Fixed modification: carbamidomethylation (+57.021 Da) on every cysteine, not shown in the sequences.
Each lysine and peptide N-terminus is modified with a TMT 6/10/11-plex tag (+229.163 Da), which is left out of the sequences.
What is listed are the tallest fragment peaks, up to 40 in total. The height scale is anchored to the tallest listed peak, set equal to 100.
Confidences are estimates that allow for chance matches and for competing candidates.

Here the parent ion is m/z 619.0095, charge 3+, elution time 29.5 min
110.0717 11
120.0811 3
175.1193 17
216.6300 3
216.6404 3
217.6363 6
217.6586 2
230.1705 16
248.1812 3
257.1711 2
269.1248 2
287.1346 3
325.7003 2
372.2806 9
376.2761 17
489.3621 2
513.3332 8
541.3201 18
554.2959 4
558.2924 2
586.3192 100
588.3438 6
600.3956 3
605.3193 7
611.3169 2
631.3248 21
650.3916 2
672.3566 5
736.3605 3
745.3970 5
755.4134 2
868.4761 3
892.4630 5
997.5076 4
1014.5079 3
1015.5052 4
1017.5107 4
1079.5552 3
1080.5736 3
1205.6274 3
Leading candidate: AESDLFLAEHHK [90%]
Modifications: only the fixed ones; Chemical formula: C78[13C]8H133N19[15N]2O24; Calculated monoisotopic mass: 1854.0041 Da; Precursor error: +1.4 ppm; Share of listed intensity explained: 23%; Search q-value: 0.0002; Protein match: Lipopolysaccharide-responsive and beige-like anchor protein (Lrba, A0A0G2JYR4); Residues: 394-405; Species: Rattus norvegicus; Observed mass: 1854.007 Da
Peak annotations: [(376.2761, "y1"), (513.3332, "y2"), (257.1711, "y2++"), (650.3916, "y3"), (325.7003, "y3++"), (745.3970, "b5"), (892.4630, "b6"), (1205.6274, "b9"), (110.0717, "imm(H)"), (120.0811, "imm(F)"), (230.1705, "whole tag")]

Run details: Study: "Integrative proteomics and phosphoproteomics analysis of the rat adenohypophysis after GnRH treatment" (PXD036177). The sample analysed here came from Rattus norvegicus. Sample details: material: adenohypophysis; multiplexed conditions: negative control and GnRH (gonadorelin) treated. Digestion was done with trypsin. The mass spectrometer used was Q Exactive HF, with HCD as the fragmentation method.